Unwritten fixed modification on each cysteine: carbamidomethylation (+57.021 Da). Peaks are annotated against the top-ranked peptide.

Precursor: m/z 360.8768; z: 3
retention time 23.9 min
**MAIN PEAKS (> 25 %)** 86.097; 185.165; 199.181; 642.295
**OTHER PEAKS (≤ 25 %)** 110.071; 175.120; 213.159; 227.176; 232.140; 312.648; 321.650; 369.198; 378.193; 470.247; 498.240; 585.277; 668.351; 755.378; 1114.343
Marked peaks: 175.120 y1 +R, 232.140 y2 +G, 369.198 y3 +H, 470.247 y4 +T, 585.277 y5 +D, 642.295 y6 +G, 321.650 y6^2, 755.378 y7 +I, 378.193 y7^2, 213.159 b2 +LV, 312.648 y6-H2O^2, 185.165 a2, 199.181 II-CO internal, 227.176 II internal, 86.097 imm(L/I), 110.071 imm(H)
First choice: LVIIGDTHGR (99%)
Modified residues: none | Elemental formula: C47H81N15O14 | Calculated monoisotopic mass: 1079.6087 Da | Cleavages seen: 8 of 9 | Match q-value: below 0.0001 | Organism: Sordaria macrospora | Residues whose order the peaks leave open: L1-V2

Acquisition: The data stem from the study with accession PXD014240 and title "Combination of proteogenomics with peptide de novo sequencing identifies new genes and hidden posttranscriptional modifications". Sample organism: Sordaria macrospora. Conditions of this sample: strain: R19027 (wild type); genotype: wild type; genome: PRJNA391581; material: mycelium; time: 7 days; medium: BMM liquid medium; method: trypsin digestion, pH 8. The digestion used trypsin.